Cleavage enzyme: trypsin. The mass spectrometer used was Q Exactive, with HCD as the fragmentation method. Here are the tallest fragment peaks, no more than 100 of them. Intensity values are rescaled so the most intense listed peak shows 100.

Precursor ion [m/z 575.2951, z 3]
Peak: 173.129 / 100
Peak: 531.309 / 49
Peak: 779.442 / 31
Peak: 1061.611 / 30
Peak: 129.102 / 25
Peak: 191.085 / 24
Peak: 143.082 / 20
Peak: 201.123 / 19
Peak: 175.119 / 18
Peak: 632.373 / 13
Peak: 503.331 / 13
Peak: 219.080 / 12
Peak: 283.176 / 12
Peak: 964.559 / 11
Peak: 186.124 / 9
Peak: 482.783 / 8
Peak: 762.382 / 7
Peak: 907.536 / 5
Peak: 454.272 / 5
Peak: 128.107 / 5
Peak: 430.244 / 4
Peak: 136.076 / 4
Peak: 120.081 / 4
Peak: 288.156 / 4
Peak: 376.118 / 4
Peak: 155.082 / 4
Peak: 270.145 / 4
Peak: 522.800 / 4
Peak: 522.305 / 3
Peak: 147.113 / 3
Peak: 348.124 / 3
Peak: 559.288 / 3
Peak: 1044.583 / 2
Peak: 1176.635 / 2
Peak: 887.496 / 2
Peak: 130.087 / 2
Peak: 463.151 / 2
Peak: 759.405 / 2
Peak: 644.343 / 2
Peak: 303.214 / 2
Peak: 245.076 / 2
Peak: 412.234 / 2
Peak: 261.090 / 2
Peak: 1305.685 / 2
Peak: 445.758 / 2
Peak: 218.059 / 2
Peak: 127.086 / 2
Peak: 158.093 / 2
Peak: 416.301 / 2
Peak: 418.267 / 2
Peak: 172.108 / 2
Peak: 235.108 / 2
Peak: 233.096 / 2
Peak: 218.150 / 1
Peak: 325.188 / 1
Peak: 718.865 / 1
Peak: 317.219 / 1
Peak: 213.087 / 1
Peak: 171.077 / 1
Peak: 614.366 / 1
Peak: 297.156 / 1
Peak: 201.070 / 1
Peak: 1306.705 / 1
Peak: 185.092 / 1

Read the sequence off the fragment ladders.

The precursor is at m/z 575.2951, its charge is 3+, and its neutral mass is 1722.863 Da.

y series, C-terminal end first, starting from the mass of water plus a proton (19.018):
y1 175.119: +156.101 = R
y2 303.214: +128.095 = K
y3 416.301: +113.087 = L/I
y4 503.331: +87.030 = S
y5 632.373: +129.042 = E
y6 779.442: +147.069 = F
y7 907.536: +128.094 = K
y8 964.559: +57.023 = G
y9 1061.611: +97.052 = P
y10 1176.635: +115.024 = D
y11 1305.685: +129.050 = E
Interval from the last y ion to the full peptide (MH+): 418.19 = a stretch of undetermined residues

With a proton (1.007) as the starting point, the b ladder from the N-terminus reads:
b2 201.123: +200.116 = a gap consistent with L/I + S, or T + V
b3 288.156: +87.033 = S

Joining the ladders at b 288.156 and y 1305.685: 131.04 = M

Result: (200.116 Da)SMEDPGKFESLKR, incomplete where a mass is shown. Mass does not tell L from I, so L stands for either.

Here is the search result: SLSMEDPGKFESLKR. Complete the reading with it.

200.116 Da is SL, whose residues add up to 200.116.
The whole peptide comes to 1722.861 Da, against 1722.863 measured.

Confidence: 99%
Assigned peaks:
| m/z | ion |
|---|---|
| 120.081 | Imm-F |
| 127.086 | internal-PG-CO |
| 155.082 | internal-PG |
| 158.093 | y1-NH3 |
| 173.129 | a2 |
| 175.119 | y1 |
| 185.092 | internal-DP-CO |
| 186.124 | internal-GK |
| 191.085 | internal-SM-CO |
| 201.070 | internal-SM-H2O |
| 201.123 | b2 |
| 213.087 | internal-DP |
| 219.080 | internal-SM |
| 233.096 | internal-ME-CO |
| 245.076 | internal-ED |
| 261.090 | internal-ME |
| 270.145 | b3-H2O |
| 283.176 | internal-PGK |
| 288.156 | b3 |
| 303.214 | y2 |
| 348.124 | internal-SME |
| 376.118 | internal-MED |
| 416.301 | y3 |
| 430.244 | internal-PGKF |
| 445.758 | y7-NH3++ |
| 454.272 | y7++ |
| 463.151 | internal-SMED |
| 482.783 | y8++ |
| 503.331 | y4 |
| 522.305 | y9-H2O++ |
| 522.800 | y9-NH3++ |
| 531.309 | y9++ |
| 559.288 | internal-PGKFE |
| 614.366 | y5-H2O |
| 632.373 | y5 |
| 644.343 | y11-H2O++ |
| 718.865 | y12++ |
| 762.382 | y13++ |
| 779.442 | y6 |
| 907.536 | y7 |
| 964.559 | y8 |
| 1044.583 | y9-NH3 |
| 1061.611 | y9 |
| 1176.635 | y10 |
| 1305.685 | y11 |